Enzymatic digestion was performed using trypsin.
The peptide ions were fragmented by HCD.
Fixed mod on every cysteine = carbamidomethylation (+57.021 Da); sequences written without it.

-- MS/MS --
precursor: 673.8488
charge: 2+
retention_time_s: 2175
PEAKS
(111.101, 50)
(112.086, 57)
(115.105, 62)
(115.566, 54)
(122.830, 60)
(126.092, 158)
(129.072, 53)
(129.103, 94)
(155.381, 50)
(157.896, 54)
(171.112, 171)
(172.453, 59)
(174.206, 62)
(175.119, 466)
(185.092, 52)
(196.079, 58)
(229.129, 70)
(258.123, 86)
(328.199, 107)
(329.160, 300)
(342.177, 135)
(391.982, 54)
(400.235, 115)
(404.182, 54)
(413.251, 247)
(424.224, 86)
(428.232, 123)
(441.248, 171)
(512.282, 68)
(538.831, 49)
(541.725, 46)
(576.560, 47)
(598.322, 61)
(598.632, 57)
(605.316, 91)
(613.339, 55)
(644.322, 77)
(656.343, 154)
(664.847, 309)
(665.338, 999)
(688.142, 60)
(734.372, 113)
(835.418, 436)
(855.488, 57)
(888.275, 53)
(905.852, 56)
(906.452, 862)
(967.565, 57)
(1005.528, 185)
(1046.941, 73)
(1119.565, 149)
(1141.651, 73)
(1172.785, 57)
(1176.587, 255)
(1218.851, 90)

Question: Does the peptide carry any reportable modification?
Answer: Yes, the peptide is modified: acetylation on the N-terminus.

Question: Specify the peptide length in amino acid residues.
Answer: Residues: 12.

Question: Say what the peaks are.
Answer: y1 +R (175.119) | y5 (605.316) | y6 +E (734.372) | y7 +T (835.418) | y8 +A (906.452) | y9 +V (1005.528) | y10 +N (1119.565) | y11 +G (1176.587) | b1 +[+42.0106]-K (171.112) | b3 +GN (342.177) | b4 +V (441.248) | b5 +A (512.282) | b6 +T (613.339) | b8^2+ +EI (428.232) | b4-NH3 (424.224) | a4 (413.251) | p-H2O^2+ (664.847) | p-NH3^2+ (665.338) | immonium R-NH3 (112.086)

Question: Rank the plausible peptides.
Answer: [+42.0106]-KGNVATEISTER - very high, 99%

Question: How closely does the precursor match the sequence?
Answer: Calc. m/z 673.8492, error -0.5 ppm.